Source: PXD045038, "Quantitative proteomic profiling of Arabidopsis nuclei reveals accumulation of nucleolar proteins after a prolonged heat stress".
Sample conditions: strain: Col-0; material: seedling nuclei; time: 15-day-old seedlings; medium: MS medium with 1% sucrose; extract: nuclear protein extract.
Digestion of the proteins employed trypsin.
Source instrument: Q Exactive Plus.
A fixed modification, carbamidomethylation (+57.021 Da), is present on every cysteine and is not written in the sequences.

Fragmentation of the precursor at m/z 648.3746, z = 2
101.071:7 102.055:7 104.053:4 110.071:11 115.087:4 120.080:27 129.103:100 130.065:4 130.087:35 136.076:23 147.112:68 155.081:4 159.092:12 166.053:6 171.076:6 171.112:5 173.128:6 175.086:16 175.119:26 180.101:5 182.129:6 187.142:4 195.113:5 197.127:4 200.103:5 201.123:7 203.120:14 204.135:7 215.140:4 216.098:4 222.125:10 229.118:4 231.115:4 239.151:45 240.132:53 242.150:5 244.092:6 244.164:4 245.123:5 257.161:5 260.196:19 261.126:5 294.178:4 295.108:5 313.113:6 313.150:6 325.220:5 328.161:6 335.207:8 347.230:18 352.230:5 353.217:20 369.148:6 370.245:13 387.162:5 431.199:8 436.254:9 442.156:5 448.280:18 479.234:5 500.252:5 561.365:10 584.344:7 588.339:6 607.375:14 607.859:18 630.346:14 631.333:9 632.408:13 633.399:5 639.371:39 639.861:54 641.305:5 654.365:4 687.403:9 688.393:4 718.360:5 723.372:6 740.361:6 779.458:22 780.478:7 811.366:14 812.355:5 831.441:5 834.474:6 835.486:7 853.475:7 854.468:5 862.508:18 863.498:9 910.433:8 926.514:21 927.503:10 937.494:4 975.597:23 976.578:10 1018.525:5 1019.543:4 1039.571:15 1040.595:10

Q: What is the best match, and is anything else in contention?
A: QKIM(ox)FALTSIK [high]

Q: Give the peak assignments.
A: 147.112 y1; 260.196 y2; 347.230 y3; 448.280 y4; 561.365 y5; 632.408 y6; 779.458 y7; 926.514 y8; 1039.571 y9; 584.344 y10^2+; 257.161 b2; 370.245 b3; 129.103 y1-H2O; 130.087 y1-NH3; 862.508 y8-CH4SO; 239.151 b2-H2O; 240.132 b2-NH3; 352.230 b3-H2O; 353.217 b3-NH3; 500.252 b4-NH3; 718.360 b6-NH3; 831.441 b7-NH3; 1018.525 b9-H2O; 1019.543 b9-NH3; 101.071 a1; 639.371 p-H2O^2+; 639.861 p-NH3^2+; 173.128 int SI-CO; 187.142 int LT-CO; 197.127 int LT-H2O; 201.123 int SI; 215.140 int LT; 261.126 int IM(ox); 479.234 int IM(ox)FA; 104.053 imm(M); 120.080 imm(F)

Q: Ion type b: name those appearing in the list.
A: b2 and b3.

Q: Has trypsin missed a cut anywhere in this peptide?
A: 1 left uncut: after K2.

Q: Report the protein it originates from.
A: Small ribosomal subunit protein uS13z/uS13y/uS13x (RPS18A, P34788), residues 24 to 34 (shared; other genes: 2).